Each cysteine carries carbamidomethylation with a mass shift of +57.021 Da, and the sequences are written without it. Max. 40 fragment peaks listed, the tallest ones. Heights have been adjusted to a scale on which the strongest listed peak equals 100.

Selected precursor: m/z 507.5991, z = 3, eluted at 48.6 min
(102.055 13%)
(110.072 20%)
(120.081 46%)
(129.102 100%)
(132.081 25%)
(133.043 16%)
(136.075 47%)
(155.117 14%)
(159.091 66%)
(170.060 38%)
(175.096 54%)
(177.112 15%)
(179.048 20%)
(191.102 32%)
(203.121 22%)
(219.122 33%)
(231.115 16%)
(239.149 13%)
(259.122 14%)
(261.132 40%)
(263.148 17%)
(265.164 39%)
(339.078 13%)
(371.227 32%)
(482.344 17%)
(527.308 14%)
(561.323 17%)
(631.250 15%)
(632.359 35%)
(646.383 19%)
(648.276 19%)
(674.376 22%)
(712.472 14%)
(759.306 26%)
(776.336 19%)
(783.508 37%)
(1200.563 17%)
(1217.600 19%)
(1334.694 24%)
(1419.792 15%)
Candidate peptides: {"WSKMDQLAKELTA": "99%"}
Modifications: none | Chemical formula: C67H109N17O21S | Calculated monoisotopic mass: 1519.7705 Da | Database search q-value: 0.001 | Source protein: Chromogranin-A (CHGA, P10645) | Protein's organism: Homo sapiens | Order taken from the database: S2-D5, K9-E10, T12-A13
Marked peaks: 102.055 (imm(E)), 159.091 (imm(W)), 191.102 (y2), 371.227 (internal KEL), 561.323 (y5), 631.250 (b5-NH3), 632.359 (y6), 648.276 (b5), 759.306 (b6-NH3), 776.336 (b6), 1200.563 (b10-NH3), 1217.600 (b10), 1334.694 (y12)

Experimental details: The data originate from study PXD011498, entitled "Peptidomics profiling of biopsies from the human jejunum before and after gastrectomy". The specimen is from Homo sapiens. Sample details: material: jejunum biopsy tissue; extract: peptides, guanidine HCl homogenate, acetonitrile precipitation, HLB solid phase extraction, reduced and alkylated. Protease: none. MS instrument: Q Exactive.